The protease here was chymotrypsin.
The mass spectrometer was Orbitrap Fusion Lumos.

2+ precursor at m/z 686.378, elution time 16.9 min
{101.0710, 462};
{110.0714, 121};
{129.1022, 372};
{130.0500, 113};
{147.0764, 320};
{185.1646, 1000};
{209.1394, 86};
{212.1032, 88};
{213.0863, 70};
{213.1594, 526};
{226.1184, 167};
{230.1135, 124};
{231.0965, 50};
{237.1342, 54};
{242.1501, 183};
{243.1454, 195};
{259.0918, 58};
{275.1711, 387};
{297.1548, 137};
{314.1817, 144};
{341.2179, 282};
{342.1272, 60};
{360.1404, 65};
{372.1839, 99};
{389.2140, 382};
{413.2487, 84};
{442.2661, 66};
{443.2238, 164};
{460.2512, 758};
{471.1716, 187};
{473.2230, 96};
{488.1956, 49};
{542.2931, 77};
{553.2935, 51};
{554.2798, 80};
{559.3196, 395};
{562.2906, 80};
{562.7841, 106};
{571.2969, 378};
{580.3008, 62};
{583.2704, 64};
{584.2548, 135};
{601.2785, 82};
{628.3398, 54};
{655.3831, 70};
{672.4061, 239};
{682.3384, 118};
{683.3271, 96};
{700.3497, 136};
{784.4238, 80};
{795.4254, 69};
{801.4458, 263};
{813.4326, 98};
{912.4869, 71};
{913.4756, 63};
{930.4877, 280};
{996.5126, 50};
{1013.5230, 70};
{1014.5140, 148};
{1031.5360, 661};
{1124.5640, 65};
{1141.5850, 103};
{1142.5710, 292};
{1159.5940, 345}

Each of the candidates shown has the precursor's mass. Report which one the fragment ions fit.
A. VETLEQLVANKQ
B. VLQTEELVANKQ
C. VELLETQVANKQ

Option B: VLQTEELVANKQ. Matched b and y ions per candidate: 9 for A, 16 for B and 7 for C.

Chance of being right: 0.99
Ions assigned:
a2 185.1646
y4 460.2512
y9 1031.5360
b2 213.1594
imm(Q) 101.0710
y5 559.3196
y2 275.1711
y3 389.2140
y10-H2O++ 571.2969
y10 1159.5940
y1 147.0764
y10-NH3 1142.5710
b3 341.2179
y8 930.4877
y7 801.4458
y6 672.4061
internal NK 243.1454
internal LQ 242.1501
y4-NH3 443.2238
y9-NH3 1014.5140
internal ANK 314.1817
b6 700.3497
internal QT 230.1135
b6-H2O 682.3384
y1-NH3 130.0500
y10-H2O 1141.5850
y3-NH3 372.1839
b7 813.4326
internal TEEL 473.2230
b6-NH3 683.3271
internal QT-H2O 212.1032
internal VANK 413.2487
y7-NH3 784.4238
b5-NH3 554.2798
y5-NH3 542.2931
y6-NH3 655.3831
internal TE-H2O 213.0863
y9-H2O 1013.5230
b7-H2O 795.4254
b4 442.2661
internal TEE 360.1404
y10++ 580.3008
internal TEE-H2O 342.1272
internal EE 259.0918
b5-H2O 553.2935
internal TE 231.0965
internal QTEE 488.1956